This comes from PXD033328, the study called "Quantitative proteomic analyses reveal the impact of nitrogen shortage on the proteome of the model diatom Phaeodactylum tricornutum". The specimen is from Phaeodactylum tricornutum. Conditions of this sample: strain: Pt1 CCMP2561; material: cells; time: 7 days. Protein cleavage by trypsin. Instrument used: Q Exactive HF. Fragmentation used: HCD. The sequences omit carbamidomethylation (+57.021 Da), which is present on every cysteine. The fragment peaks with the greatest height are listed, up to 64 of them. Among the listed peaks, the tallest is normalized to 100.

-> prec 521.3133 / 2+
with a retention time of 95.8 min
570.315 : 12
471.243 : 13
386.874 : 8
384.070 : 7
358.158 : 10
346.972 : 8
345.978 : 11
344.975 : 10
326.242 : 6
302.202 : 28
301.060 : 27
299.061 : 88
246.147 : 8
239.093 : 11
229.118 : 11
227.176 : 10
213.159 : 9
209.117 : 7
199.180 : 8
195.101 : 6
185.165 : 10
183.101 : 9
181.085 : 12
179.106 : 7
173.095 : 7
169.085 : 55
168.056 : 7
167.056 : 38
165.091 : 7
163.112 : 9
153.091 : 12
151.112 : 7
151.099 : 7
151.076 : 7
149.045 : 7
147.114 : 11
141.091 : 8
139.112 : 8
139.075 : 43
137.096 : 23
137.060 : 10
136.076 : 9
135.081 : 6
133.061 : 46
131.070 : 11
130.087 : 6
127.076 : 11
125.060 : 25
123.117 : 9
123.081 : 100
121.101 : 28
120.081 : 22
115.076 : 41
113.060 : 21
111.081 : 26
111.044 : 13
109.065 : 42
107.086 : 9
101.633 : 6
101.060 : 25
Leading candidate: VLIEDIIIN
Posterior probability: 90%
Modified residues: none
Error: +0.3 ppm
Intensity explained: 10%
Backbone bonds with an ion: 5 of 8
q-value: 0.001
From protein: Large ribosomal subunit protein bL21c (rpl21, A0T0G3)
Measured neutral mass: 1040.612 Da
Fragment ions: {"y1": 133.061, "a2": 185.165, "b2": 213.159, "y2-NH3": 229.118, "y2": 246.147, "b3": 326.242, "b5": 570.315}